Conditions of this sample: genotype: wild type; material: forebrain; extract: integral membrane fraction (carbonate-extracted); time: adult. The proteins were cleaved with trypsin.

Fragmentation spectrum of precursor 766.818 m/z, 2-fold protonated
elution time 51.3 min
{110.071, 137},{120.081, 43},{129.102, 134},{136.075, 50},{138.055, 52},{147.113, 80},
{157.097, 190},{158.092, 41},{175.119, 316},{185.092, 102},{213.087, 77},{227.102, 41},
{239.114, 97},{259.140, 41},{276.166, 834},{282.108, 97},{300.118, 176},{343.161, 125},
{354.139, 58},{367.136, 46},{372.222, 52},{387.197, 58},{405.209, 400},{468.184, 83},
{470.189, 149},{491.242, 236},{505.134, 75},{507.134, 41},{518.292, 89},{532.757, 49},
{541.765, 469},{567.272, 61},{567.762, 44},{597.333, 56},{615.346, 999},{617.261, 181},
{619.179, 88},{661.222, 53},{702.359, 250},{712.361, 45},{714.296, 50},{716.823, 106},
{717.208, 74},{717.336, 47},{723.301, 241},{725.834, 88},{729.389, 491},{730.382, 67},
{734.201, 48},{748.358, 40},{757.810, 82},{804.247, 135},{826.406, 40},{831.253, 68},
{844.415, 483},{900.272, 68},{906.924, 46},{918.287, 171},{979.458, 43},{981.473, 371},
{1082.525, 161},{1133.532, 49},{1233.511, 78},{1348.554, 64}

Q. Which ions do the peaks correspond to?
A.
  175.119 y1 +R
  276.166 y2 +T
  405.209 y3 +E
  518.292 y4 +L
  615.346 y5 +P
  729.389 y6 +N
  844.415 y7 +D
  981.473 y8 +H
  491.242 y8++
  1082.525 y9 +T
  541.765 y9++
  1233.511 y10 +C(+47.98)
  617.261 y10++
  1348.554 y11 +D
  723.301 y12++ +P
  185.092 b2 +SP
  300.118 b3 +D
  804.247 b7
  918.287 b8 +N
  158.092 y1-NH3
  259.140 y2-NH3
  387.197 y3-H2O
  597.333 y5-H2O
  712.361 y6-NH3
  826.406 y7-H2O
  532.757 y9-H2O++
  714.296 y12-H2O++
  282.108 b3-H2O
  900.272 b8-H2O
  157.097 a2
  757.810 precursor-H2O++
  213.087 PD internal
  239.114 TH internal
  354.139 THD internal
  367.136 HDN internal
  468.184 THDN internal
  505.134 DC(+47.98)TH internal
  110.071 H immonium

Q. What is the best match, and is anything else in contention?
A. SPDC(+47.98)THDNPLETR
How sure: 90%